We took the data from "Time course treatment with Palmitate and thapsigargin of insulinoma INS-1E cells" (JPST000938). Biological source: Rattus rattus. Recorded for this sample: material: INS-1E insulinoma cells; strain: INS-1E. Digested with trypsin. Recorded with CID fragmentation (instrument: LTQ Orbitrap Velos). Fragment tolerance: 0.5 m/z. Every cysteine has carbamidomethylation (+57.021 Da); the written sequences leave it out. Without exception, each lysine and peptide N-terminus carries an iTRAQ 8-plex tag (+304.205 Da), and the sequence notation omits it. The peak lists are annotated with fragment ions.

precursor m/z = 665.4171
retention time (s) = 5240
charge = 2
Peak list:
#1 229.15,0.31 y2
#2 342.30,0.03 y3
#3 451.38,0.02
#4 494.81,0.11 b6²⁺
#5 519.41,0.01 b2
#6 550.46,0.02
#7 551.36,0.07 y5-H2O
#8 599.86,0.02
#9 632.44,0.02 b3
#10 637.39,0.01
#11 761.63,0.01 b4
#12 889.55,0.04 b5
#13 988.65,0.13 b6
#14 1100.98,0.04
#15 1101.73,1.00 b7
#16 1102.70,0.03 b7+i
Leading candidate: TILEQVLPI
P(correct): 99%
Chemical formula: C55[13C]7H108N13[15N]O17
Theoretical neutral mass: 1328.8222 Da
Error: -1.9 ppm
Matched intensity: 94%
Bonds covered: 6 of 8
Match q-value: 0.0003
From protein: DnaJ heat shock protein family (Hsp40) member B1 (Dnajb1, D3ZUU5)